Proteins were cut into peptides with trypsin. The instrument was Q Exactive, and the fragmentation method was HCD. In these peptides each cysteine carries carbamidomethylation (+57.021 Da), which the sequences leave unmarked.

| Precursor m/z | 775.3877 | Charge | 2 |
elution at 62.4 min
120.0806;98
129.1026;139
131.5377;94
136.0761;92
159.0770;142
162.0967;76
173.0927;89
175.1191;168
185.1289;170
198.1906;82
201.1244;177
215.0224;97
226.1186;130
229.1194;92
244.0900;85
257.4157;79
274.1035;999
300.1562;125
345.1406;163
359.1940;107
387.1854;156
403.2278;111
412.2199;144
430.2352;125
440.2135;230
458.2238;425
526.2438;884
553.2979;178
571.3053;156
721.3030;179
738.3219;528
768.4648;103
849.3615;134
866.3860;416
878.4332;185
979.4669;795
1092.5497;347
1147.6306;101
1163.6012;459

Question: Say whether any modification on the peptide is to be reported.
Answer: Nope.

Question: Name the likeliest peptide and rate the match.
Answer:
- TGDIAIIQPDGYMR - 0.99

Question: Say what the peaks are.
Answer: 274.1035 = b3 | 526.2438 = y4 | 979.4669 = y8 | 738.3219 = y6 | 1163.6012 = y10 | 458.2238 = b5 | 866.3860 = y7 | 1092.5497 = y9 | 440.2135 = b5-H2O | 721.3030 = y6-NH3 | 553.2979 = b6-H2O | 201.1244 = int DI-CO | 185.1289 = int IA | 175.1191 = y1 | 571.3053 = b6 | 387.1854 = b4 | 159.0770 = b2 | 849.3615 = y7-NH3 | 226.1186 = int QP | 300.1562 = int DIA | 359.1940 = a4 | 229.1194 = int DI | 136.0761 = imm Y